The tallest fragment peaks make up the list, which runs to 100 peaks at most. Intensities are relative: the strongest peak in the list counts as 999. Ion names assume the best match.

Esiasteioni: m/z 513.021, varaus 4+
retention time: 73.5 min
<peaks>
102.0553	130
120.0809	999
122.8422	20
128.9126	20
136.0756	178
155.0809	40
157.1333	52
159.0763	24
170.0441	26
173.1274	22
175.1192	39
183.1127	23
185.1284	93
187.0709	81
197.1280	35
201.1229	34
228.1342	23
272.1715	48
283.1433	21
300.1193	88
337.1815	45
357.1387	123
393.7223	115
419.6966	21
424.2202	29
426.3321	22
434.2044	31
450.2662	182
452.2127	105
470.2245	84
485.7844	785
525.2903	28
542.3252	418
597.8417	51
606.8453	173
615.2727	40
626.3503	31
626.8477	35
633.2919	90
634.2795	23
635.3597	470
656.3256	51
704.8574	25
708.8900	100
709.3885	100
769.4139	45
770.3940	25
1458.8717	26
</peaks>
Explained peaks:
| m/z | ion |
|---|---|
| 175.1192 | y1 |
| 272.1715 | y2 |
| 337.1815 | y5++ |
| 393.7223 | y6++ |
| 450.2662 | y7++ |
| 485.7844 | y8++ |
| 606.8453 | y10++ |
| 635.3597 | y11++ |
| 708.8900 | y12++ |
| 470.2245 | b5 |
| 633.2919 | b6 |
| 525.2903 | y4-NH3 |
| 656.3256 | y5-NH3 |
| 769.4139 | y6-NH3 |
| 597.8417 | y10-H2O++ |
| 626.3503 | y11-H2O++ |
| 626.8477 | y11-NH3++ |
| 452.2127 | b5-H2O |
| 615.2727 | b6-H2O |
| 155.0809 | internal-GP |
| 157.1333 | internal-IA-CO |
| 159.0763 | internal-GE-CO |
| 185.1284 | internal-IA |
| 187.0709 | internal-GE |
| 300.1193 | internal-PSD |
| 357.1387 | internal-GPSD |
| 102.0553 | imm. E |
| 120.0809 | imm. F |
| 136.0756 | imm. Y |
| 709.3885 | y12++ 13C |
Putative peptide: LGPSDYFGEIALLMNRPR
Assignment confidence: 0.99
Formula: C92H145N25O26S
Cleavages seen: 10 of 17
Taxon: Homo sapiens

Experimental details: Material from Homo sapiens was analysed. Sample details: material: ejaculated spermatozoa. Cleaved with trypsin. For these spectra the fragmentation method was HCD.